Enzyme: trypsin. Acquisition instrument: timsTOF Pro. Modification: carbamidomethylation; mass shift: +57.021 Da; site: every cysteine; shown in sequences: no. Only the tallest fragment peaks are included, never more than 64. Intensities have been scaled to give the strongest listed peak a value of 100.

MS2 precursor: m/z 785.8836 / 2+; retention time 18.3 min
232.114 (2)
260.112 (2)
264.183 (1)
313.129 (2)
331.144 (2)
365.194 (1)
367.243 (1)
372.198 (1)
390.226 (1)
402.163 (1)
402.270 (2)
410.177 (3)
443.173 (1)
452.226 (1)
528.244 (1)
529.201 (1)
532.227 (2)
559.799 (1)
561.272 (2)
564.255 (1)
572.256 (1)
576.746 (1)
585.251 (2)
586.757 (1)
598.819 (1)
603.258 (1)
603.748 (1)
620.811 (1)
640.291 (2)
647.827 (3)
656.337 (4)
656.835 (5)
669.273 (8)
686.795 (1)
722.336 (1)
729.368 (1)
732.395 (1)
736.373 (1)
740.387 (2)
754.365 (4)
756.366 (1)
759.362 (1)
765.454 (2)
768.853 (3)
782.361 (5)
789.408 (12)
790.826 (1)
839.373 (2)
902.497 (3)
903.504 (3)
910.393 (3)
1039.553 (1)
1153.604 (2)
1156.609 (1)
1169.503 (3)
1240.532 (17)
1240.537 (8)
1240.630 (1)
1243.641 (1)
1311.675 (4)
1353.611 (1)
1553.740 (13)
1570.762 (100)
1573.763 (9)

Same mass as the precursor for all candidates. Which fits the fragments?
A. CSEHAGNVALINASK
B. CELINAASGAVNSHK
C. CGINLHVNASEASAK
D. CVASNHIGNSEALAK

D; CVASNHIGNSEALAK.

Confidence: secure, 99%
Ions assigned: 232.114 = a2, 313.129 = b3-H2O, 331.144 = b3, 365.194 = internal NHI, 402.163 = internal NSEA, 402.270 = y4, 410.177 = internal ASNH, 452.226 = internal SNHI, 532.227 = b5, 576.746 = b11-NH3(2+), 585.251 = b11(2+), 620.811 = y12(2+), 647.827 = y13-NH3(2+), 656.337 = y13(2+), 656.835 = y13(2+) isotope, 669.273 = b6, 732.395 = y7, 754.365 = a7, 782.361 = b7, 789.408 = y8, 839.373 = b8, 902.497 = y9, 903.504 = y9 isotope, 1039.553 = y10, 1153.604 = y11, 1169.503 = b11, 1240.537 = b12, 1240.630 = y12, 1311.675 = y13, 1353.611 = b13, 1570.762 = precursor